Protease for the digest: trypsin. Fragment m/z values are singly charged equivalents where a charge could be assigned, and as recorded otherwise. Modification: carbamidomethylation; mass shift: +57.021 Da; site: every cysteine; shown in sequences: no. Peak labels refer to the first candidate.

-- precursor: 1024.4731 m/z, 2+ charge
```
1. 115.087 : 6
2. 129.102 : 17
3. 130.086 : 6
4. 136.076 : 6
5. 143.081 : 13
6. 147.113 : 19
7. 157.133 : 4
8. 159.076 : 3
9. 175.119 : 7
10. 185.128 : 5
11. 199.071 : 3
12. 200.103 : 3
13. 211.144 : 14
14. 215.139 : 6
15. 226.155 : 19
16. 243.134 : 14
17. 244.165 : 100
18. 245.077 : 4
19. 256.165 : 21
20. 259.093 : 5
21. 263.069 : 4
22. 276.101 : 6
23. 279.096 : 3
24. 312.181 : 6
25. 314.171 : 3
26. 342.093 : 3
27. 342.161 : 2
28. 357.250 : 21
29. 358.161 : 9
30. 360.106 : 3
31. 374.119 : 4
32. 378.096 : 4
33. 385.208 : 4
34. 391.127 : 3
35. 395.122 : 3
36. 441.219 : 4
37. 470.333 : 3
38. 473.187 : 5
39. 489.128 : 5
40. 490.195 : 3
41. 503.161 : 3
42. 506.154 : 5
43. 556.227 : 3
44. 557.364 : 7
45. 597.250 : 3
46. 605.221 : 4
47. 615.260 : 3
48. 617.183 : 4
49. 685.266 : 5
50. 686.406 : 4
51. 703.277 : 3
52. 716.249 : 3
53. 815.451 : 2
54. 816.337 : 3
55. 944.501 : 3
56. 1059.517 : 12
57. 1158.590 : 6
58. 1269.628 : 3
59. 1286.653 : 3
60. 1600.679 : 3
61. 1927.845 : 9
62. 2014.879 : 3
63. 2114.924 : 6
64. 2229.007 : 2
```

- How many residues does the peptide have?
  The peptide is 18 residues long.

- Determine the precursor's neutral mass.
  2046.932 Da = 2 × (m/z − 1.00728).

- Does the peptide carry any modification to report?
  Yes, modified as follows: oxidation on M7.

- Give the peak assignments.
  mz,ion
115.09,a2
129.10,y1-H2O
130.09,y1-NH3
143.08,b2
147.11,y1
157.13,internal-AL-CO
185.13,internal-AL
211.14,internal-LP
215.14,internal-LE-CO
226.16,y2-H2O
243.13,internal-LE
244.17,y2
245.08,internal-ED
256.17,b3
259.09,internal-EE
263.07,internal-DM[Oxidation]
276.10,internal-M[Oxidation]Q
314.17,internal-ALE
342.09,internal-EDD-H2O
357.25,y3
358.16,internal-LED
360.11,internal-EDD
374.12,internal-DEE
378.10,internal-DDM[Oxidation]
385.21,b4
391.13,internal-DM[Oxidation]Q
470.33,y4
473.19,internal-LEDD
490.20,internal-DM[Oxidation]QV
503.16,internal-DEEE
506.15,internal-DDM[Oxidation]Q
557.36,y5
597.25,b6-H2O
615.26,b6
686.41,y6
815.45,y7
944.50,y8
1059.52,y9
1158.59,y10
1269.63,y11-NH3
1286.65,y11

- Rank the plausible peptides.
  1. AALEDDM[Oxidation]QVDEEESLLPK | 99%

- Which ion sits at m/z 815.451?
  Ion y7 is the peak at m/z 815.451: the last 7 residues (EESLLPK), charge 1+.